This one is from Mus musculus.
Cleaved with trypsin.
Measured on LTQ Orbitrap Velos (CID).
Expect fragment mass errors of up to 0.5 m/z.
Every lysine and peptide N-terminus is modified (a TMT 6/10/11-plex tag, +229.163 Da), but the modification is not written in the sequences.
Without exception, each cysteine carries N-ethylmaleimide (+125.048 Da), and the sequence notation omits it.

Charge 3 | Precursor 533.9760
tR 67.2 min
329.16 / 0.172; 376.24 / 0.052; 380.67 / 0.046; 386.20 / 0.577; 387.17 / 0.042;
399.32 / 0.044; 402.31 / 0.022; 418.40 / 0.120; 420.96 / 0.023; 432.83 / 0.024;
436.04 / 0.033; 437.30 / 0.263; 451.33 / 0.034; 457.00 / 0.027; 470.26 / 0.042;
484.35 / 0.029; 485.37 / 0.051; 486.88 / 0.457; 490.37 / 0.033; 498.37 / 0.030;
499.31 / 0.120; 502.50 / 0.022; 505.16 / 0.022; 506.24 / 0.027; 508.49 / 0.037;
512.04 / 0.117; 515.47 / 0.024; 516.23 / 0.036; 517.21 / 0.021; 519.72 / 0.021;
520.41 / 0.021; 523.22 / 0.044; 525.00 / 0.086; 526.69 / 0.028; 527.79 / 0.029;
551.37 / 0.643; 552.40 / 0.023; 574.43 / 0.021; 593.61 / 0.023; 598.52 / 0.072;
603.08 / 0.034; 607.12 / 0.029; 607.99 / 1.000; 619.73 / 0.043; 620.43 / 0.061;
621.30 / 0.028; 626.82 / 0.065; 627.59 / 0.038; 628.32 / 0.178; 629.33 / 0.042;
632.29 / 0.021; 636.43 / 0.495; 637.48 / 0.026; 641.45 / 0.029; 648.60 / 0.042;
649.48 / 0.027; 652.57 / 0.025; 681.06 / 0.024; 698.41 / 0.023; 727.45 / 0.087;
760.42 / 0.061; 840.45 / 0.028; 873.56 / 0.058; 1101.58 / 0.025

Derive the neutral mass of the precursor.
In daltons, 1598.906, from (m/z − 1.00728) × 3.

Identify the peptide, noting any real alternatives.
SPAFQLVELGPGR
P(correct): 0.99

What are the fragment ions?
- y3 +PGR, 329.16
- y4 +G, 386.20
- y5 +L, 499.31
- y6 +E, 628.32
- y7 +V, 727.45
- y8 +L, 840.45
- y8 2+, 420.96
- b3 +SPA, 485.37
- b4 +F, 632.29
- b5 +Q, 760.42
- b6 +L, 873.56
- b6 2+, 437.30
- b7 2+ +V, 486.88
- b8 +E, 1101.58
- b8 2+, 551.37
- b9 2+ +L, 607.99
- b10 2+ +G, 636.43
- y4 isotope, 387.17
- y6 isotope, 629.33

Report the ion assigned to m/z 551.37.
m/z 551.37 is labelled b8 2+, which refers to the first 8 residues (SPAFQLVE), charge 2+.

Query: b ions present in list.
b3, b4, b5, b6, b7, b8, b9 and b10.

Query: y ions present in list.
y3, y4, y5, y6, y7 and y8.